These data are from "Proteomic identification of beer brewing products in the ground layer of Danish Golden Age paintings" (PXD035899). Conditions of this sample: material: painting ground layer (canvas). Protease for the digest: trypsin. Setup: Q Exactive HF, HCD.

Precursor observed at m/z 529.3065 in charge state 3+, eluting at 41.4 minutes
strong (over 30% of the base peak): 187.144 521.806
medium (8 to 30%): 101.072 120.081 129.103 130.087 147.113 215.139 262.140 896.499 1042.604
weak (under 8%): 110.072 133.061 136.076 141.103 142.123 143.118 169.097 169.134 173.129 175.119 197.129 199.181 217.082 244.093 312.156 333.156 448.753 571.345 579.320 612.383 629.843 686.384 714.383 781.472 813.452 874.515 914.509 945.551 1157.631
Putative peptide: TLLTDPAFRPLVDK 0.99
Calculated monoisotopic mass: 1584.8875 Da
Error: +6.4 ppm
Matched intensity: 75%
Backbone bonds with an ion: 9 of 13
Neutral mass: 1584.898 Da
Order not fixed by the main ion series: T1-L2, F8-R9, P10-V12
Fragment matches:
120.081: imm(F)
129.103: y1-H2O
130.087: y1-NH3
141.103: int PA-CO
147.113: y1
169.097: int PA
187.144: a2
197.129: b2-H2O
215.139: b2
217.082: int TD
262.140: y2
521.806: y9 2+
571.345: y5
579.320: y10 2+
629.843: y11 2+
686.384: y12 2+
874.515: y7
945.551: y8
1042.604: y9
1157.631: y10